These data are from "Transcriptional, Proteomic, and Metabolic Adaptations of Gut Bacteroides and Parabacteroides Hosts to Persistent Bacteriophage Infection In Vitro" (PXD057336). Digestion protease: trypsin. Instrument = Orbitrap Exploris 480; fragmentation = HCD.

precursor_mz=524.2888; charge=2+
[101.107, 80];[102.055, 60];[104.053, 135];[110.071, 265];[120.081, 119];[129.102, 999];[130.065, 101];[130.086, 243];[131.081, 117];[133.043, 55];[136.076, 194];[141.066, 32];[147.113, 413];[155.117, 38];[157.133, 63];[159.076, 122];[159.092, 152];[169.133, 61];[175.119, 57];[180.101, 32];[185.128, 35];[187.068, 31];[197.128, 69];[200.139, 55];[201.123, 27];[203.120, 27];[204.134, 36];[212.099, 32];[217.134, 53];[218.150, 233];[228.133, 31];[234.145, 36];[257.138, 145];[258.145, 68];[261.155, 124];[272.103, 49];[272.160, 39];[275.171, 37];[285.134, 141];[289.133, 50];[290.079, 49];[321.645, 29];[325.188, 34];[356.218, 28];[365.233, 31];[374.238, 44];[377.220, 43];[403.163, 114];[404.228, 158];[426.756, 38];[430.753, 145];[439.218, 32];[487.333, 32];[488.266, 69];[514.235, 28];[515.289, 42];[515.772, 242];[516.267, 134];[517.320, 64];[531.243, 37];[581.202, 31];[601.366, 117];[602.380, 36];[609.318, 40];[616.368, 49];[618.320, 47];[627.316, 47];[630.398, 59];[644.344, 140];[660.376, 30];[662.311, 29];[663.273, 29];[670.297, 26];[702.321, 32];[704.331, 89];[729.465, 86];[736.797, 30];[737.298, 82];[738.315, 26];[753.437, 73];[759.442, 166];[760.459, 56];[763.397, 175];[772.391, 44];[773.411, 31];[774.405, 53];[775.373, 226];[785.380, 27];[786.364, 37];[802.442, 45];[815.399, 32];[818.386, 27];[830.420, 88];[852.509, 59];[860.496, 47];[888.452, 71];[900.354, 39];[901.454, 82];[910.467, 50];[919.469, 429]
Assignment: KC(cam)EILWAK (confidence 0.99)
Modifications: carbamidomethylation on C2; Mass error: +4.5 ppm; Intensity explained: 45%; Cleavages seen: 6 of 7; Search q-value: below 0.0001; Residues whose order the peaks leave open: none
Peak assignments: a1 = 101.107, E immonium = 102.055, y1-H2O = 129.102, y1-NH3 = 130.086, C(cam) immonium = 133.043, y1 = 147.113, W immonium = 159.092, y2-H2O = 200.139, y2-NH3 = 201.123, y2 = 218.150, b2-NH3 = 272.103, b2 = 289.133, EIL internal = 356.218, C(cam)EI internal = 403.163, y3 = 404.228, b4-NH3 = 514.235, prec-NH3^2+ = 515.772, b5-NH3 = 627.316, y5 = 630.398, b5 = 644.344, y6 = 759.442, b6 = 830.420, b7 = 901.454, y7 = 919.469